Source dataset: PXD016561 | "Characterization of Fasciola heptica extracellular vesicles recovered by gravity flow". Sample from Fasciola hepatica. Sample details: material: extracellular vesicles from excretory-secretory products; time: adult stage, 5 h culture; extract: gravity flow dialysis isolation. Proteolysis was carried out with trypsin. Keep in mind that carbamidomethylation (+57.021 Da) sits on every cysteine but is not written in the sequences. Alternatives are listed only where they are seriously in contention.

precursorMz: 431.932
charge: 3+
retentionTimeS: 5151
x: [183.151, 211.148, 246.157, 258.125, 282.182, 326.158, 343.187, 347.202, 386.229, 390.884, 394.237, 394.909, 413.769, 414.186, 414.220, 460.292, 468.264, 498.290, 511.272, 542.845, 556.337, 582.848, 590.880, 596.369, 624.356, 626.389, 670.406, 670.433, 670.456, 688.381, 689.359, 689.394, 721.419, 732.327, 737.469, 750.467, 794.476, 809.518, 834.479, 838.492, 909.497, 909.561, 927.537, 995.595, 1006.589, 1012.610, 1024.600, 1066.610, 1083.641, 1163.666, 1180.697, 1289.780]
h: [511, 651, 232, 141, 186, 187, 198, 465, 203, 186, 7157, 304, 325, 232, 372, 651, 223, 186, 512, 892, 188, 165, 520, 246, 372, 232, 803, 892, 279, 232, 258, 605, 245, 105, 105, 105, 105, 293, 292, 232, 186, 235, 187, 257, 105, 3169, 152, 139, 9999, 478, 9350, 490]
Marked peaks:
- a2, 183.151
- b2, 211.148
- y2, 246.157
- int AW, 258.125
- b3, 282.182
- int WR, 343.187
- y3, 347.202
- y10³⁺, 394.237
- y7²⁺, 413.769
- y4, 460.292
- b4, 468.264
- y8-NH3²⁺, 498.290
- y5-NH3, 556.337
- a5, 596.369
- b5, 624.356
- y6, 670.433
- b6, 721.419
- y8-NH3, 995.595
- y8, 1012.610
- y9-NH3, 1066.610
- y9, 1083.641
- y10-NH3, 1163.666
- y10, 1180.697
Peptide call: LPAWRPILTAR
Confidence: 99%
Monoisotopic mass: 1292.7717 Da
Matched intensity: 81%
Bond coverage: 9 of 10
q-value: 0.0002
From protein: Transcription regulator (D915_007179, A0A4E0R1Q3)
Protein's organism: Fasciola hepatica
Observed mass: 1292.774 Da
Order not fixed by the main ion series: A10-R11